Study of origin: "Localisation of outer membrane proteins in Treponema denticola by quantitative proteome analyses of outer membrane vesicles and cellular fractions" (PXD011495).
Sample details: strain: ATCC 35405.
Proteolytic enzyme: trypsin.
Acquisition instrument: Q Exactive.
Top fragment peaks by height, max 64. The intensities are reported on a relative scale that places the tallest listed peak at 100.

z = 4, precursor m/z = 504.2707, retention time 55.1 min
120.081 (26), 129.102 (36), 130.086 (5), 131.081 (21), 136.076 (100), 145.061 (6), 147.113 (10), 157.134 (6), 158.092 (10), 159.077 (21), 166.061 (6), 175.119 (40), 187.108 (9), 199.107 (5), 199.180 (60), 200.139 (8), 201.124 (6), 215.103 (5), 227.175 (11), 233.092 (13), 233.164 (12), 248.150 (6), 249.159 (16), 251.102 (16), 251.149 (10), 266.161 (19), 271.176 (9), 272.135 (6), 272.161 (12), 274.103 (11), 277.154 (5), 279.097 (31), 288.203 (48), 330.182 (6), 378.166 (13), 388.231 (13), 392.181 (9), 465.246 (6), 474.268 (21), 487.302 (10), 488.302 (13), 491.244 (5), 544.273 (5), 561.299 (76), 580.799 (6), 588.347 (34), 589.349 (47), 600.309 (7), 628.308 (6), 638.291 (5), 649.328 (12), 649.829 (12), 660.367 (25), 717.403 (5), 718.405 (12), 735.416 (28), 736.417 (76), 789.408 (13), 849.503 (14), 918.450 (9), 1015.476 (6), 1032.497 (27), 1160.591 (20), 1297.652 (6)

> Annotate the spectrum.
[(175.119, "y1"), (288.203, "y2"), (474.268, "y4"), (561.299, "y5"), (660.367, "y6"), (789.408, "y7"), (918.450, "y8"), (1032.497, "y9"), (1160.591, "y10"), (580.799, "y10++"), (1297.652, "y11"), (649.328, "y11++"), (227.175, "b2"), (158.092, "y1-NH3"), (271.176, "y2-NH3"), (544.273, "y5-NH3"), (1015.476, "y9-NH3"), (199.180, "a2"), (145.061, "SG internal"), (187.108, "VS internal"), (215.103, "DV internal"), (249.159, "IY-CO internal"), (251.102, "YD-CO internal"), (251.149, "IH internal"), (266.161, "HK internal"), (274.103, "SGE internal"), (277.154, "IY internal"), (279.097, "YD internal"), (378.166, "YDV internal"), (392.181, "IYD internal"), (465.246, "DVIH internal"), (136.076, "immonium Y"), (649.829, "y11++ iso1")]

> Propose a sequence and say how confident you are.
IIYDVIHKNEEVSGELR
Probability: 99%